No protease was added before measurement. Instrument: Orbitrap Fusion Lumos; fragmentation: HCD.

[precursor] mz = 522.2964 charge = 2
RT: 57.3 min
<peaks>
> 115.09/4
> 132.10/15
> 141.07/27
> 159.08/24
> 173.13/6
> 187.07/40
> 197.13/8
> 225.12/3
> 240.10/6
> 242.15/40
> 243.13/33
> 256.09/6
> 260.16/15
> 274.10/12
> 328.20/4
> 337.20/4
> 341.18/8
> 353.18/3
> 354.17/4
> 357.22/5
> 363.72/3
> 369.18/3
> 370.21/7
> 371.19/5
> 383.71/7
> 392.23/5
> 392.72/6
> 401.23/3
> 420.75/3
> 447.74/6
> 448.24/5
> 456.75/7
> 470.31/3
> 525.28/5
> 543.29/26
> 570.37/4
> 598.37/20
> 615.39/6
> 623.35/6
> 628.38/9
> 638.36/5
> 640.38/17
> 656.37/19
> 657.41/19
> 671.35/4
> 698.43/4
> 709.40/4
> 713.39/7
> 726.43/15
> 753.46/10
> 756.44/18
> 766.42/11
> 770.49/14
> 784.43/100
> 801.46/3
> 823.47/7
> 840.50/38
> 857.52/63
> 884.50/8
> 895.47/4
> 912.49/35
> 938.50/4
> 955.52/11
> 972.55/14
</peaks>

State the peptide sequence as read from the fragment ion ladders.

At charge 2+, a precursor m/z of 522.2964 gives a neutral mass of 1042.578 Da.

y ions, from the C-terminus, starting at water plus a proton (19.018):
y1 132.10: +113.08 = L/I
y2 260.16: +128.06 = Q
y? 657.41: +397.25 = an unread stretch
y? 770.49: +113.08 = L/I
y? 857.52: +87.03 = S
y? 972.55: +115.03 = D
The gap from the last y ion to the whole peptide (MH+) is 71.04, which corresponds to A

The b series is read from the N-terminus and starts from a proton (1.007):
b? 187.07: +186.06 = perhaps W, or A + D, or E + G (order unknown)
b? 274.10: +87.03 = S
b? 543.29: +269.19 = perhaps L/I + R (order unknown)
b? 656.37: +113.08 = L/I
b? 784.43: +128.06 = Q
b? 912.49: +128.06 = Q
Difference between MH+ less water and the last b ion: 113.08 = L/I

From b 543.29, y 657.41 and the neutral mass: 156.11 = R

The peptide in the match is ADSLRLQQL, at 1042.577 Da by calculation. The masses do not tell L from I, so that choice is not read from the ladders.

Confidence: firm
Fragment assignments: y1 +L = 132.10, y2 +Q = 260.16, y5 +RLQ = 657.41, y6 +L = 770.49, y7 +S = 857.52, y8 +D = 972.55, b2 +AD = 187.07, b3 +S = 274.10, b5 +LR = 543.29, b6 +L = 656.37, b7 +Q = 784.43, b7++ = 392.72, b8 +Q = 912.49, b8++ = 456.75, y2-H2O = 242.15, y2-NH3 = 243.13, y3-H2O = 370.21, y3-NH3 = 371.19, y5-NH3 = 640.38, y6-NH3 = 753.46, y7-NH3 = 840.50, y7-NH3++ = 420.75, y8-NH3 = 955.52, b3-H2O = 256.09, b4-H2O = 369.18, b5-H2O = 525.28, b6-H2O = 638.36, b7-H2O = 766.42, b7-H2O++ = 383.71, b8-NH3 = 895.47, b8-H2O++ = 447.74, b8-NH3++ = 448.24, a2 = 159.08, a6 = 628.38, a7 = 756.44, a8 = 884.50, int. SLR = 357.22, int. SLRL = 470.31